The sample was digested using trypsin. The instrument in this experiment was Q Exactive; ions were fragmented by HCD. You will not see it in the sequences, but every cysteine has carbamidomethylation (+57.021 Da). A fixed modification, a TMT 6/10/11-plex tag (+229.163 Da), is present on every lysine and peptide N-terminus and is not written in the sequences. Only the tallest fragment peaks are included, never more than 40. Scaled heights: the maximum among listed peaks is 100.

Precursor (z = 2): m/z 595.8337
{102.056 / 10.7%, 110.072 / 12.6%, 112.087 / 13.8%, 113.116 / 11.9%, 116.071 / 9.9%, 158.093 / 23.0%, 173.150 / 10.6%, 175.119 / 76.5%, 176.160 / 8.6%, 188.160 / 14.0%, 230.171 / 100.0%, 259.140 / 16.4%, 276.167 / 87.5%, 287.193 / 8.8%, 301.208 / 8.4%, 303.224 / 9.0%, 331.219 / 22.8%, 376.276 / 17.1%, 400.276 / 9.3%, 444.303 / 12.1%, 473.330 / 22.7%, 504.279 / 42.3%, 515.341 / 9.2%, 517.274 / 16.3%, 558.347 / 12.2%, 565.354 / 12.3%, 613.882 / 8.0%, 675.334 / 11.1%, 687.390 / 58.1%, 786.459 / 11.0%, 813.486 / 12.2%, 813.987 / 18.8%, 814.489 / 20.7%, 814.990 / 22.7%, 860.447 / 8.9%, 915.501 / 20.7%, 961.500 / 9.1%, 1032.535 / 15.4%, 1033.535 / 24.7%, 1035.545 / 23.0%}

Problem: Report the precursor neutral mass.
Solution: 1189.653 Da. Working: subtract the proton mass 1.00728 from the m/z, then multiply by 2.

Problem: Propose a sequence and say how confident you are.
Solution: TLAGDVETR
Chance of being right: 99%

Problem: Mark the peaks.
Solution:
mz,ion
102.056,immonium E
112.087,immonium R-NH3
158.093,y1-NH3
175.119,y1
230.171,whole tag
259.140,y2-NH3
276.167,y2
303.224,a1
331.219,b1
444.303,b2
504.279,y4
515.341,b3
687.390,b5
786.459,b6
860.447,y8
915.501,b7